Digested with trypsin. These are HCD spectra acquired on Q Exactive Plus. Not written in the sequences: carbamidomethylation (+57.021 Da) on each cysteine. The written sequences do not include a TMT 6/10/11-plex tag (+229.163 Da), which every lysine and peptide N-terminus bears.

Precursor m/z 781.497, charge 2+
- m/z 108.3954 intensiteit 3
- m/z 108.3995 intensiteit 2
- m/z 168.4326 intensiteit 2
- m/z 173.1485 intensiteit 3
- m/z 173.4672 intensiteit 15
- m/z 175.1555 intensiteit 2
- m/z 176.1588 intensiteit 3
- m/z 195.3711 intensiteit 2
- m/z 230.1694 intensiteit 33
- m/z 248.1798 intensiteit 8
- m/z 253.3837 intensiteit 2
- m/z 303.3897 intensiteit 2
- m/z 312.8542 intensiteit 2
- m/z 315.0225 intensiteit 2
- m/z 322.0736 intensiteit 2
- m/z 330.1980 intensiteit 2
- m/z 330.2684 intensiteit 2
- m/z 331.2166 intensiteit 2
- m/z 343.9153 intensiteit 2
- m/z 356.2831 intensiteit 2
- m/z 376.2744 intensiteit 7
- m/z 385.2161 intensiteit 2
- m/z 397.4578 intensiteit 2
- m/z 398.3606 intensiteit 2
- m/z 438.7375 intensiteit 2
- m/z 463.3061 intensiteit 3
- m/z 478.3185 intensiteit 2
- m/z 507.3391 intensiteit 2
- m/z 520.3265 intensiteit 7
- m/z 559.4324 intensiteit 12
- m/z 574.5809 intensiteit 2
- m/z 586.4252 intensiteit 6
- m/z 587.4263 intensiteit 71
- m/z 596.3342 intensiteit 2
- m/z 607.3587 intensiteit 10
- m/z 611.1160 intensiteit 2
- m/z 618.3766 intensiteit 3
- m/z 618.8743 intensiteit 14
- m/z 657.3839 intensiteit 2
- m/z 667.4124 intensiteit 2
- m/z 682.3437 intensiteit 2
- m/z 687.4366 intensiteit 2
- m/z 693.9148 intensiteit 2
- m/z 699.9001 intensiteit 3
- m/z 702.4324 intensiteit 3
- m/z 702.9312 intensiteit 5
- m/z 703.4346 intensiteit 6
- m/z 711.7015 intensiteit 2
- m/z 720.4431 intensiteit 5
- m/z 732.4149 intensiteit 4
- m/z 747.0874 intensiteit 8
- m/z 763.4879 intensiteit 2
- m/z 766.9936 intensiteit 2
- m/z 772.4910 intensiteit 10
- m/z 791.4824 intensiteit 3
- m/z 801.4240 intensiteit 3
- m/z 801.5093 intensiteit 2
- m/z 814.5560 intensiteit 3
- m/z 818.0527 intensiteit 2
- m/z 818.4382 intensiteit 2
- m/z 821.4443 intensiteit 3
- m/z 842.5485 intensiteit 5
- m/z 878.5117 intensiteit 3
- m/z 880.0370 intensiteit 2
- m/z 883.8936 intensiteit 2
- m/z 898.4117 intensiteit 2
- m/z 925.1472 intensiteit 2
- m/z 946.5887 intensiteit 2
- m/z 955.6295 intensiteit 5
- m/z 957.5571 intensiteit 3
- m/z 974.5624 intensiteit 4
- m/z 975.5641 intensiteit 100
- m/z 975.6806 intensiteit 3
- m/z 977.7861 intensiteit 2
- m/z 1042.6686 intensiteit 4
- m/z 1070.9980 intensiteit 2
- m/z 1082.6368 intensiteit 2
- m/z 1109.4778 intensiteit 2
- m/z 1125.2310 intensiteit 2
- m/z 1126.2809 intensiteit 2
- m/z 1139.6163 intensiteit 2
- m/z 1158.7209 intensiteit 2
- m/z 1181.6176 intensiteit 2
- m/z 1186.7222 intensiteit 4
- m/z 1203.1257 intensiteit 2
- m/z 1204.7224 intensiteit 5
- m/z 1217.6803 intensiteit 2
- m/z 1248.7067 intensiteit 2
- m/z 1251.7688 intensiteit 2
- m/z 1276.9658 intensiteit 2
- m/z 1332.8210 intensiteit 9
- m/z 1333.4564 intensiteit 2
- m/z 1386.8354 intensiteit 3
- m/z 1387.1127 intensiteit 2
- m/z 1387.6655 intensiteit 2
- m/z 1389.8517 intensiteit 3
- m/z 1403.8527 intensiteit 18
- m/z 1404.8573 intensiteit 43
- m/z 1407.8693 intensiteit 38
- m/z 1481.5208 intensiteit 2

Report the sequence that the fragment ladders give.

The precursor at m/z 781.497 with charge 2+ has a neutral mass of 1560.979 Da.

y ladder as read from the C-terminus, with water plus a proton (19.018) as the base:
y1 376.2744: +357.2566 = K(+229.16)
y2 463.3061: +87.0317 = S
y3 520.3265: +57.0204 = G
y4 607.3587: +87.0322 = S
y5 720.4431: +113.0844 = L/I
y6 791.4824: +71.0393 = A
y7 878.5117: +87.0293 = S
y8 975.5641: +97.0524 = P
What remains between the final y ion and the whole peptide (MH+)? 586.42 = K(+229.16) with the terminal +229.16

For the b series, read from the N-terminus and start from a proton (1.007):
b1 587.4263: +586.4190 = K(+229.16) with the terminal +229.16
b(n) 842.5485: +255.1222 = a gap of unknown composition
b(n) 955.6295: +113.0810 = L/I
b(n) 1042.6686: +87.0391 = S
b(n) 1186.7222: +144.0536 = a gap that may be G + S (this step gives no order)
Between the last b ion and the whole peptide (MH+ - H2O): 357.25 = K(+229.16)

Peptide matched to the spectrum: KPSALSGSK, computed mass 1560.981 Da. The steps do not tell L from I, so the letters chosen there are not shown by the ladders.

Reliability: 0.99
Assigned peaks: 376.27: y1, 463.31: y2, 520.33: y3, 607.36: y4, 720.44: y5, 791.48: y6, 878.51: y7, 975.56: y8, 587.43: b1, 842.55: b4, 955.63: b5, 478.32: b5^2+, 1042.67: b6, 1186.72: b8, 702.43: y5-H2O, 957.56: y8-H2O, 559.43: a1, 814.56: a4, 1158.72: a8, 772.49: precursor-H2O^2+, 230.17: cleaved tag